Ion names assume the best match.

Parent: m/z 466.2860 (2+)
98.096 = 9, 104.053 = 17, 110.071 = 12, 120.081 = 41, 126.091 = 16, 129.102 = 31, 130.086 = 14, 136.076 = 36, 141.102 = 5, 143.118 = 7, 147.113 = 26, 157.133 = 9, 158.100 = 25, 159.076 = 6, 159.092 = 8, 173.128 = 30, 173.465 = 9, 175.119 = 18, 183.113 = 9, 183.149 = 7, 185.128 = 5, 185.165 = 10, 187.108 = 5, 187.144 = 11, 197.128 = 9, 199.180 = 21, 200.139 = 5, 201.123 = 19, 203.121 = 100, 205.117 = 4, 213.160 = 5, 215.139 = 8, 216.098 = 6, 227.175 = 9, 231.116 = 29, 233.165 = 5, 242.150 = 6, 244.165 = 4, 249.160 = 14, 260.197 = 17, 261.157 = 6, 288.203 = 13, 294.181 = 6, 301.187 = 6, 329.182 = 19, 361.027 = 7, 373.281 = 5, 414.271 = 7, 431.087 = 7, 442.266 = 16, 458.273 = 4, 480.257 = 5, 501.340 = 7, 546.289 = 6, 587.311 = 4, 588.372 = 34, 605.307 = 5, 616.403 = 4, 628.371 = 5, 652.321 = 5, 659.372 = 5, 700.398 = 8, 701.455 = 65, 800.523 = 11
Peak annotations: 104.05 imm(M), 129.10 y_1-H2O, 130.09 y_1-NH3, 147.11 y_1, 203.12 a_2, 216.10 internal-SGA, 231.12 b_2, 242.15 internal-GAL, 260.20 y_2, 329.18 internal-ISGA, 373.28 y_3, 501.34 y_5, 588.37 y_6, 701.46 y_7, 800.52 y_8
Sequences that fit:
- MVISGALLK [0.70]
- MVISGAILK [0.25]
I/L variants: identical fragment masses.
Measured neutral mass: 930.557 Da

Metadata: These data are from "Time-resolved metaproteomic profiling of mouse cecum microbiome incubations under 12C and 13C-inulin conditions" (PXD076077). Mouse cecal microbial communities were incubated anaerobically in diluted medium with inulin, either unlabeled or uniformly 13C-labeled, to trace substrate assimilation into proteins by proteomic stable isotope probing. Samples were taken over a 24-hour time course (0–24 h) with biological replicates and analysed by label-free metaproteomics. Proteins were cut into peptides with trypsin. Acquisition: HCD on Orbitrap Fusion.